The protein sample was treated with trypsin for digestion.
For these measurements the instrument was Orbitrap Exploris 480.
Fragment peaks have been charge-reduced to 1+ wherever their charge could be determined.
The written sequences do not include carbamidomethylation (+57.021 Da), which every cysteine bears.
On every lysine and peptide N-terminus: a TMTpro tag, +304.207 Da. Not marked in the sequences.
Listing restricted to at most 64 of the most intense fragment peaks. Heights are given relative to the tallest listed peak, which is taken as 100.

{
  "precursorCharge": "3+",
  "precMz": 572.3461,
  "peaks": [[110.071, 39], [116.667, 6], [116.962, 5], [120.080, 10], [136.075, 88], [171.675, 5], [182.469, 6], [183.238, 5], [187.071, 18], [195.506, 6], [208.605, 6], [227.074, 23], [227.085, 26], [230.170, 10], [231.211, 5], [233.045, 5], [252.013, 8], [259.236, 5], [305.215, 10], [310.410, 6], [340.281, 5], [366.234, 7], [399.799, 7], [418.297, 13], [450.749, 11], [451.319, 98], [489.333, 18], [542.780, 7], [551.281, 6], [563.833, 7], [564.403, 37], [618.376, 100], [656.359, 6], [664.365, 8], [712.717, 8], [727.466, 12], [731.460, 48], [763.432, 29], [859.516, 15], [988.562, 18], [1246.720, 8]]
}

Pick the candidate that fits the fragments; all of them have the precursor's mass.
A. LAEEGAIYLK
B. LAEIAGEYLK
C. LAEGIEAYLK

The answer is B.

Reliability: 0.99
Fragment assignments: 451.32 (y_1); 564.40 (y_2); 727.47 (y_3); 418.30 (b_1); 489.33 (b_2); 618.38 (b_3); 731.46 (b_4); 859.52 (b_6); 988.56 (b_7); 187.07 (int GE); 136.08 (imm Y); 305.22 (cleaved tag)